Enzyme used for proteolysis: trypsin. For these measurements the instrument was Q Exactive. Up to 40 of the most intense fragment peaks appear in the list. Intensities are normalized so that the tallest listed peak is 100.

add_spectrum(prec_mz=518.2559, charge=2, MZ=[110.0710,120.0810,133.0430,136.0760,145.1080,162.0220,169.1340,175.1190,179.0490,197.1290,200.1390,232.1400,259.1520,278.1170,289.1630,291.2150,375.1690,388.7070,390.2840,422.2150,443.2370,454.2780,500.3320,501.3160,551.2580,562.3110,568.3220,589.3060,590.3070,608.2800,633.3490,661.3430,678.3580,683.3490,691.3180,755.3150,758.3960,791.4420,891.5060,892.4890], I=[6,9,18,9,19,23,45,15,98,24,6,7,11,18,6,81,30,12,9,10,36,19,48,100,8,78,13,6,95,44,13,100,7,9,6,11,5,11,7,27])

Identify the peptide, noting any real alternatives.
[+144.1021]-SGPGFAPVC[+57.0215] - confident, 99%

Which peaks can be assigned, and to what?
b(6) at 661.3430, y(1) at 179.0490, b(5) at 590.3070, a(5) at 562.3110, b(4) at 443.2370, y(3) at 375.1690, intact tag at 145.1080, imm C(cam) at 133.0430, y(2) at 278.1170, a(6) at 633.3490, imm F at 120.0810, b(1) at 232.1400, b(2) at 289.1630, b(7) at 758.3960

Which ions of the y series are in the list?
y1, y2 and y3.